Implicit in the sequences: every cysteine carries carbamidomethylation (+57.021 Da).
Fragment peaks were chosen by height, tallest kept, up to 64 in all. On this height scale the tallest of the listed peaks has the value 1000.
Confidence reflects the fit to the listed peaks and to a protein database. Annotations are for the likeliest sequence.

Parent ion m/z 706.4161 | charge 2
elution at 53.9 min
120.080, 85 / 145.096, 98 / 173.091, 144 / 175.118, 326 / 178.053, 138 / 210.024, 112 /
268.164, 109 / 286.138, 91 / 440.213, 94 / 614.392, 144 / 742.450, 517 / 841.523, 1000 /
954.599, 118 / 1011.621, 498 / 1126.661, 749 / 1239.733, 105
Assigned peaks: {"175.118": "y1+", "614.392": "y5+", "742.450": "y6+", "841.523": "y7+", "954.599": "y8+", "1011.621": "y9+", "1126.661": "y10+", "1239.733": "y11+", "173.091": "b2+", "268.164": "b3-H2O+", "440.213": "b5-H2O+", "145.096": "a2+", "286.138": "internal-IDG"}
Suggested sequence: ATIDGIVQNLLVR, probability 99%
Modifications: none; Chemical formula: C62H110N18O19; Mass error: -1.3 ppm; Cleavages seen: 8 of 12; Measured neutral mass: 1410.818 Da; Residues the ladder does not order: A1-T2, N9-V12

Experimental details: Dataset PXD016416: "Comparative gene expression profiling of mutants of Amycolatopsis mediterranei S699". The sample was prepared from Amycolatopsis mediterranei S699. The enzyme used for digestion was trypsin. Instrument: Q Exactive.